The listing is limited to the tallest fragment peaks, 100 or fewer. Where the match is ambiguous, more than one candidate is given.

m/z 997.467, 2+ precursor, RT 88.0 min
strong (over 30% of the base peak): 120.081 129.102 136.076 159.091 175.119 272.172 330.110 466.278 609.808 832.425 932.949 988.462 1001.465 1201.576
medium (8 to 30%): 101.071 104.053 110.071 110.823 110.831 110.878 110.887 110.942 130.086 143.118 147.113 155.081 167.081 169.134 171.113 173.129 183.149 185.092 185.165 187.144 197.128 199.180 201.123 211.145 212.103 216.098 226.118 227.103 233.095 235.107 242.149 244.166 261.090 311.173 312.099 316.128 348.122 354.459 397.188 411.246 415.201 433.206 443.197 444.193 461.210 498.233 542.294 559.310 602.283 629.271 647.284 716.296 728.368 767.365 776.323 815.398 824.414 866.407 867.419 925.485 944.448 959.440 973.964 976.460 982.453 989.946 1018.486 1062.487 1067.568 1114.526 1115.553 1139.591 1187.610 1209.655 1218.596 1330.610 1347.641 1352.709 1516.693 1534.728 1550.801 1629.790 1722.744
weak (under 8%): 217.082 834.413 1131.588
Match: EMSLWESLGESWMRPR - confident, 99%
Mods: none; Theoretical neutral mass: 1992.9186 Da; Intensity explained: 55%; Cleavages seen: 12 of 15; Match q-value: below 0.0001; Stretches of unproven order: G9-E10, S11-W12, M13-R14
Assignments:
- 104.053: immonium M
- 143.118: internal LG-CO
- 159.091: immonium W
- 171.113: internal LG
- 173.129: internal SL-CO
- 175.119: y1
- 201.123: internal SL
- 217.082: internal ES
- 233.095: a2
- 261.090: b2
- 272.172: y2
- 316.128: internal WE
- 330.110: b3-H2O
- 348.122: b3
- 411.246: y3-NH3
- 443.197: b4-H2O
- 461.210: b4
- 542.294: y4-NH3
- 559.310: y4
- 609.808: y10(2+)
- 629.271: b5-H2O
- 647.284: b5
- 728.368: y5-NH3
- 767.365: y12(2+)
- 776.323: b6
- 815.398: y6-NH3
- 832.425: y6
- 867.419: y14(2+)
- 932.949: y15(2+)
- 944.448: y7-NH3
- 976.460: b8
- 988.462: precursor-H2O(2+)
- 1001.465: y8-NH3
- 1018.486: y8
- 1114.526: y9-NH3
- 1131.588: y9
- 1201.576: y10-NH3
- 1218.596: y10
- 1330.610: y11-NH3
- 1347.641: y11
- 1516.693: y12-NH3
- 1629.790: y13-NH3
- 1722.744: b14

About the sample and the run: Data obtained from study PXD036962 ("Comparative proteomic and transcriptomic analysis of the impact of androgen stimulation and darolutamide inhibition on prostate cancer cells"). Source organism: Homo sapiens. The sample: strain: VCaP; material: prostate cancer cell line. The proteins had been digested by trypsin. Run on Q Exactive Plus, fragmented with HCD.